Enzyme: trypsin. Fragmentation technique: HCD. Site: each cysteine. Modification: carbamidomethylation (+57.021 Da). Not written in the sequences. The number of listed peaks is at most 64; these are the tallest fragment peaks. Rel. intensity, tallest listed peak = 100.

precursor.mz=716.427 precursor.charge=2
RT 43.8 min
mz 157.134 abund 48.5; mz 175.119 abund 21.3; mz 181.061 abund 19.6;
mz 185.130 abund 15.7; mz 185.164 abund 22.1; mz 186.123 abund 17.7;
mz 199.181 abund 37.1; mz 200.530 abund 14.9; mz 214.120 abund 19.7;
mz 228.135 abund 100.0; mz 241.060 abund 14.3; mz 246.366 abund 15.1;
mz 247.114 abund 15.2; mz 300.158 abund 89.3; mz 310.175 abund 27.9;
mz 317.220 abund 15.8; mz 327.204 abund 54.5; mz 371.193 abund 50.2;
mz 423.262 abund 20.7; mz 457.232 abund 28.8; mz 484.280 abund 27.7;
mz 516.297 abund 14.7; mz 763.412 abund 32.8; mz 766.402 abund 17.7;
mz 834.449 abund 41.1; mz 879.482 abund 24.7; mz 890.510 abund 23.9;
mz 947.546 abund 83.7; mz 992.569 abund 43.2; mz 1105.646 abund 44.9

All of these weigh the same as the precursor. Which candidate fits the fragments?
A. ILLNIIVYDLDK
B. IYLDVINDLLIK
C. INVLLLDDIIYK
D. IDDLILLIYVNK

C. Count of matched b and y ions: 0 for A, 0 for B, 8 for C and 1 for D.

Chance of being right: 99%
Peak annotations: y2 310.18; y3 423.26; y6 766.40; y7 879.48; y8 992.57; y9 1105.65; b2 228.14; b3 327.20; int LLDD 457.23